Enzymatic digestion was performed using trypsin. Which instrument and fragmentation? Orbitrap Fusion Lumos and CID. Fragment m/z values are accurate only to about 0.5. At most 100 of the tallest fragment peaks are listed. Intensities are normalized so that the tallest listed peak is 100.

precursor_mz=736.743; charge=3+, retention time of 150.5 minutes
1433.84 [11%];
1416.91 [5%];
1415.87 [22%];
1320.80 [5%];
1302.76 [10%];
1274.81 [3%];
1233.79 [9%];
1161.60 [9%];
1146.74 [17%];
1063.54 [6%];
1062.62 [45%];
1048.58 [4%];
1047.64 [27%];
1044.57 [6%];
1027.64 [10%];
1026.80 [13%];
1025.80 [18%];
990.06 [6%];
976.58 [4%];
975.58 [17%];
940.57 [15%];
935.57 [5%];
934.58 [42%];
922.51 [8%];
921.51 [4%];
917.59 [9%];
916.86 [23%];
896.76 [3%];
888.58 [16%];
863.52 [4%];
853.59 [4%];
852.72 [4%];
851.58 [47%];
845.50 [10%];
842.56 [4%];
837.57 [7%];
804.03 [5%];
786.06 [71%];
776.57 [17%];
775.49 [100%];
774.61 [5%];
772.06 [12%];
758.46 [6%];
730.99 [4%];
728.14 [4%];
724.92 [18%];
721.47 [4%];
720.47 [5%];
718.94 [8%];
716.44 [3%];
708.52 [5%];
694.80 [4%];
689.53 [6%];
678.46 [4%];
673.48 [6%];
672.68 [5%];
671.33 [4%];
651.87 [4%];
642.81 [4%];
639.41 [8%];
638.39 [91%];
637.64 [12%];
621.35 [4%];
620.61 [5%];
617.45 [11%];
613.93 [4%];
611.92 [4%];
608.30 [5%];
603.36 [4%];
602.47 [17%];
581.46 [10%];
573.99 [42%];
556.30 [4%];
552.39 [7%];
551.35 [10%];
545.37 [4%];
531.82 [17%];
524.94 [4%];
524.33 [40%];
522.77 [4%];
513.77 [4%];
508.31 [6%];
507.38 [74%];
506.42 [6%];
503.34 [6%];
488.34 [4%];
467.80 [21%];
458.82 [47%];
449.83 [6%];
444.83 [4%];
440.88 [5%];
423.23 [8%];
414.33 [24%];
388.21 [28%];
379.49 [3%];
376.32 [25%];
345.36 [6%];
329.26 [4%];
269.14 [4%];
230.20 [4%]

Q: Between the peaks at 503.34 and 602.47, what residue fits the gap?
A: The gap comes to 99.13. The residue that fits is valine (V), residue mass 99.07.

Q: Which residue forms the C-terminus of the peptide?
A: K = lysine.

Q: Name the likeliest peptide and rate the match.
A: (+229.16)-VSSVSSSALVSSLHMMK(+229.16) (0.99)

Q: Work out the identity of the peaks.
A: y1 376.32, y2 507.38, y3 638.39, y4 775.49, y5 888.58, y5++ 444.83, y6 975.58, y6++ 488.34, y7 1062.62, y7++ 531.82, y8 1161.60, y8++ 581.46, y9 1274.81, y10++ 673.48, y13++ 804.03, y16++ 940.57, b1 329.26, b3 503.34, b4 602.47, b5 689.53, b7 863.52, b8 934.58, b8++ 467.80, b9 1047.64, b9++ 524.33, b10 1146.74, b10++ 573.99, b11 1233.79, b11++ 617.45, b12 1320.80, b13 1433.84, b14++ 786.06, b15++ 851.58, b16++ 916.86, y7-H2O 1044.57, b7-H2O 845.50, b8-H2O++ 458.82, b12-H2O 1302.76, b13-H2O or y11-NH3 1415.87, y2 isotope 508.31, b4 isotope 603.36, y3 isotope 639.41, b8 isotope 935.57, y6 isotope 976.58, b9 isotope 1048.58, y7 isotope 1063.54

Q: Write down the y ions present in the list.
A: y1, y2, y3, y4, y5, y6, y7, y8, y9, y10, y13 and y16.

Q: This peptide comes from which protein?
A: Coatomer subunit gamma-2 (COPG2, Q9UBF2), residues 152 to 168.